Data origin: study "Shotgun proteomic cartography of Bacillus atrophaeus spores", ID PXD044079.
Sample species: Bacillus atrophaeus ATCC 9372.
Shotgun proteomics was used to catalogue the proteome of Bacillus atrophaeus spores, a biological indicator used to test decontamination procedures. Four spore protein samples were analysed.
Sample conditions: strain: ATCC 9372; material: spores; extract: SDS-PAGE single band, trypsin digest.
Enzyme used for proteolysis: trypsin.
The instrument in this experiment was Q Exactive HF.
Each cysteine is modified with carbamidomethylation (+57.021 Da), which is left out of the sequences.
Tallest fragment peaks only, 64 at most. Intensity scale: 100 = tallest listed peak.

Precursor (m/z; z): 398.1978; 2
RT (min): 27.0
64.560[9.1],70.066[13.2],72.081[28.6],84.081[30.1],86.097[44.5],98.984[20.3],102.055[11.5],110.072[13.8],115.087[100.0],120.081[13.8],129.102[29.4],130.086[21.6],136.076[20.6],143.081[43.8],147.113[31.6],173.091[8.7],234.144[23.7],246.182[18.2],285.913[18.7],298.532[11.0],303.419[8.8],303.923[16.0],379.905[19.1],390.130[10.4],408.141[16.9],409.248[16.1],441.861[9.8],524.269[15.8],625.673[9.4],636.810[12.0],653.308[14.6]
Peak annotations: imm. V (72.08), imm. K-NH3 (84.08), imm. E (102.06), a2 (115.09), y1-H2O (129.10), y1-NH3 (130.09), imm. Y (136.08), b2 (143.08), y1 (147.11), y2 (246.18), int EDY-H2O (390.13), int EDY (408.14), y3 (409.25), y4 (524.27), y5 (653.31)
Best candidate: AAEDYVK
Match confidence: confident
PTMs: none | Calculated monoisotopic mass: 794.3810 Da | Share of listed intensity explained: 62% | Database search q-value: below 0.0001 | Protein: Glycine betaine ABC transporter glycine betaine-binding lipoprotein (BATR1942_20145, A0ABM5M467) | Location: 165-171 | Organism: Bacillus atrophaeus | Order not fixed by the main ion series: none